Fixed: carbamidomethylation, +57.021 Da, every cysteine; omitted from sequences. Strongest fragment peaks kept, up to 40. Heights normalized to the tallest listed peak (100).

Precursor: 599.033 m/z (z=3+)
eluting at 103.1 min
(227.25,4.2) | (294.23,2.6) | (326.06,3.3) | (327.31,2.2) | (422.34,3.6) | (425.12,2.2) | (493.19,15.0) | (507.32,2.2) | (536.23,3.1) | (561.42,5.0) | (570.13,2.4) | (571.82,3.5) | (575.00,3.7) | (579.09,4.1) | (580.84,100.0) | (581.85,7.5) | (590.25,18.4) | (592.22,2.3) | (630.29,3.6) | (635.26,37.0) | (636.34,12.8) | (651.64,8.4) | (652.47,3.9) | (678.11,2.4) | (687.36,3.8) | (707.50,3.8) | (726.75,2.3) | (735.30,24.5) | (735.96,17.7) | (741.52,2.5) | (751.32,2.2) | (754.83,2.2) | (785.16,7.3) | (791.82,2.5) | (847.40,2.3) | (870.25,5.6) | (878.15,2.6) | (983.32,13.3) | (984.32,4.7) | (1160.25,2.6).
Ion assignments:
- y2, 294.23
- y3, 422.34
- y4, 493.19
- y5, 592.22
- y10 2+, 580.84
- y11 2+, 630.29
- y13 2+, 735.30
- y14 2+, 785.16
- b2, 227.25
- b3, 326.06
- b5, 536.23
- b6, 635.26
- b8, 847.40
- b12 2+, 651.64
- b14 2+, 751.32
- b6 M+1, 636.34
Candidates: {"LLVPLVPDLQDVAQLR[Label:13C(6)]": "99%"}
Modifications: a heavy SILAC label on R16
Molecular formula: C76[13C]6H141N21O23
Intensity explained: 66%
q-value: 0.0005
Protein: Extended synaptotagmin-1 (Esyt1, Q3U7R1)
Position in protein: 298-313
Organism: Mus musculus

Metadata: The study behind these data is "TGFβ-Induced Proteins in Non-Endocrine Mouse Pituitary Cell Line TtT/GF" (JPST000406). Taxon: Mus musculus. The study asks which proteins are induced by TGFβ in the mouse pituitary cell line TtT/GF, which has folliculostellate and pericyte-like properties. SILAC was used: vehicle-treated cells in light medium were mixed with heavy-labelled cells treated with TGFβ or with the TGFβ receptor I inhibitor SB431542, in three experiments, with fractionated samples measured twice. enzyme=trypsin. The mass spectrometer was LTQ Orbitrap. Fragments were measured at unit resolution, so match them within 0.5 m/z.